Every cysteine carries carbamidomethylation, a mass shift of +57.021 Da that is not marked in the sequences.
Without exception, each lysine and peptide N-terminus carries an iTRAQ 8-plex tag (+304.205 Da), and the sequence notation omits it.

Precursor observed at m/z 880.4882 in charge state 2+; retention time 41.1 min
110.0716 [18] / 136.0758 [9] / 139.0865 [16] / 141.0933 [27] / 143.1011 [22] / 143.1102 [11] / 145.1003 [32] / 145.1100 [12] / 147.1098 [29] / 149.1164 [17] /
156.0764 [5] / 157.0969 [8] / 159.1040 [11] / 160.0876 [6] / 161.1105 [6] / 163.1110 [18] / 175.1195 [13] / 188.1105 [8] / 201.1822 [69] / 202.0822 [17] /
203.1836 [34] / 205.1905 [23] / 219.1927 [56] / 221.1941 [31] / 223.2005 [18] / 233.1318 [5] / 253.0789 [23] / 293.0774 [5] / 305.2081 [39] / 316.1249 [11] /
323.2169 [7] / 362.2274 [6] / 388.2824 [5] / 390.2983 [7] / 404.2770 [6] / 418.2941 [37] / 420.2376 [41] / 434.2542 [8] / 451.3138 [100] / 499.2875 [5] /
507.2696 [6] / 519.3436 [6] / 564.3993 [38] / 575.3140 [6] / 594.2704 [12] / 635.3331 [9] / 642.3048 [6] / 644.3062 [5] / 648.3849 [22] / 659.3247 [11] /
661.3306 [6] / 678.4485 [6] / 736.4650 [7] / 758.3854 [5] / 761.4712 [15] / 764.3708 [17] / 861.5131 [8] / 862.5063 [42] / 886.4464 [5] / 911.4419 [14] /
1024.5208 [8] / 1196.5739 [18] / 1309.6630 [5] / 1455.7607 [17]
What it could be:
  DSQEFLGDLK (99%)
Mods: only the fixed ones
Elemental formula: C64[13C]14H126N18[15N]2O25
Monoisotopic mass: 1758.9613 Da
Precursor error: +0.3 ppm
Explained intensity: 23%
Backbone bonds with an ion: 8 of 9
Protein match: Diphthine--ammonia ligase (C7M84_010473, A0A423T463)
Neutral mass: 1758.962 Da
Order not shown by the fragments: G7-D8
Identified fragments:
420.24 → b1
451.31 → y1
507.27 → b2
564.40 → y2
635.33 → b3
764.37 → b4
911.44 → b5
1024.52 → b6
1196.57 → b8
1309.66 → b9

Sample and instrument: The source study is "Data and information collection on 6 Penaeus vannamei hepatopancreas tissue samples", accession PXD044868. Organism of origin: Penaeus vannamei. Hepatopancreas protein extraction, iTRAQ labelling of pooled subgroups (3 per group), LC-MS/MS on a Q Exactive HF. Sample conditions: material: hepatopancreas; treatment: white spot syndrome virus infection; time: 12 h post infection. Peptides were generated by digestion with trypsin. The measurements were made on Q Exactive HF.